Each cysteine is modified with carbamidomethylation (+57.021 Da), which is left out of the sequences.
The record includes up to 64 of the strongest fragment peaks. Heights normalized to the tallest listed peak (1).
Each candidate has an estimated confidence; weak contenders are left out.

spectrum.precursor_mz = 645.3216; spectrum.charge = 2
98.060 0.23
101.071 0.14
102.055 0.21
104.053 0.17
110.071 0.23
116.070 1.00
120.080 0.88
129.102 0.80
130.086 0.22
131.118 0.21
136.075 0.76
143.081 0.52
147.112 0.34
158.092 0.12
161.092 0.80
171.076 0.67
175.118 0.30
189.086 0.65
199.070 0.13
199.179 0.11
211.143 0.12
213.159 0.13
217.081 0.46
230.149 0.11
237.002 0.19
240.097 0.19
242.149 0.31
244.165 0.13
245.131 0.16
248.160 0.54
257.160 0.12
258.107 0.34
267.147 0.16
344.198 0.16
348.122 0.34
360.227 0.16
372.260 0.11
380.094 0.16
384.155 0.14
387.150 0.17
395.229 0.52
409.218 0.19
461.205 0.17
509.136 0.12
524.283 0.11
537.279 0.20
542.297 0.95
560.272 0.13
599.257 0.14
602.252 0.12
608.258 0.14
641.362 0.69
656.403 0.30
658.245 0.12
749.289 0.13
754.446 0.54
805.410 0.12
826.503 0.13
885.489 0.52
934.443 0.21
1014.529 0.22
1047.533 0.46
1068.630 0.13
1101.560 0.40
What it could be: {"STSEMLVFFTK": "strong, 90%"}
Mods: none | Precursor error: -6.7 ppm | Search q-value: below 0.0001 | Protein: COL6A (MEDL_61672, A0A8S3UXN4) | Residues: 434-444 | Organism: Mytilus edulis | Observed mass: 1288.629 Da
Peak identities: 102.055 -> imm E; 104.053 -> imm M; 120.080 -> imm F; 129.102 -> y1-H2O; 130.086 -> y1-NH3; 147.112 -> y1; 161.092 -> a2; 171.076 -> b2-H2O; 189.086 -> b2; 199.070 -> int SE-H2O; 213.159 -> int LV; 217.081 -> int SE; 230.149 -> y2-H2O; 245.131 -> int ML; 248.160 -> y2; 258.107 -> b3-H2O; 344.198 -> int MLV; 348.122 -> int SEM; 360.227 -> int LVF; 387.150 -> b4-H2O; 395.229 -> y3; 461.205 -> int SEML; 524.283 -> y4-H2O; 542.297 -> y4; 641.362 -> y5; 754.446 -> y6; 885.489 -> y7; 1014.529 -> y8; 1101.560 -> y9

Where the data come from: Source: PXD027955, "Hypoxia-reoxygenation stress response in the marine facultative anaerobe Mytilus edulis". The specimen is from Mytilus edulis. Digestive gland mitochondria; Pro-Q Diamond phosphoprotein enrichment; short SDS-PAGE, in-gel reduction, alkylation, trypsin digestion, StageTip cleanup; nano-LC reversed phase ESI-MS/MS on Q Exactive Plus, label-free. Conditions of this sample: material: digestive gland mitochondria; extract: phosphoprotein enrichment; treatment: normoxic control. Digestion of the proteins employed trypsin.